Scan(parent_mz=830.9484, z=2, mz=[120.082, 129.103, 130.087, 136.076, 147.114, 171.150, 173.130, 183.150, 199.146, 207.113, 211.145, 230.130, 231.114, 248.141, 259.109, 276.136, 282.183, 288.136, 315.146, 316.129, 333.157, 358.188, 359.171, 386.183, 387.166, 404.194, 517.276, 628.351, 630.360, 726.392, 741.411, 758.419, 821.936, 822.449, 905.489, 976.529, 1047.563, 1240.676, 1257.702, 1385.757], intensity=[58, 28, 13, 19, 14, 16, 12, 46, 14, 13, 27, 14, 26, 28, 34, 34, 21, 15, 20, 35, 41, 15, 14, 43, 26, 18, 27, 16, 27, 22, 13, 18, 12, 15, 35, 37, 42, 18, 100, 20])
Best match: QFGAPLAAFQLNQQK (confidence 99%)
PTMs: none
Molecular formula: C76H117N21O21
Calculated mass: 1659.8733 Da
Precursor mass error: +5.4 ppm
Observed mass: 1659.882 Da
Assignments:
imm. F 120.08
y_1-H2O 129.10
y_1-NH3 130.09
y_1 147.11
int(PL-CO) 183.15
int(PL) 211.15
a_2 248.14
b_2-NH3 259.11
b_2 276.14
int(APL) 282.18
b_3-H2O 315.15
b_3-NH3 316.13
b_3 333.16
b_4-H2O 386.18
b_4-NH3 387.17
b_4 404.19
y_4 517.28
int(PLAAFQ) 628.35
y_5 630.36
y_6 758.42
p-H2O++ 821.94
y_7 905.49
y_8 976.53
y_9 1047.56
y_11-NH3 1240.68
y_11 1257.70
y_13 1385.76

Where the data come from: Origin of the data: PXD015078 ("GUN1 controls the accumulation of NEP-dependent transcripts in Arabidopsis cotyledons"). Sample organism: Arabidopsis thaliana. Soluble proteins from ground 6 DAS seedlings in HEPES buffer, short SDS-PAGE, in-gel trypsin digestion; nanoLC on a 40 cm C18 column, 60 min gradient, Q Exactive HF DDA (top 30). Recorded for this sample: strain: Col-0; genotype: wild type; material: seedlings (cotyledons); treatment: lincomycin; time: 6 days after sowing; extract: soluble protein fraction. Protease used: trypsin.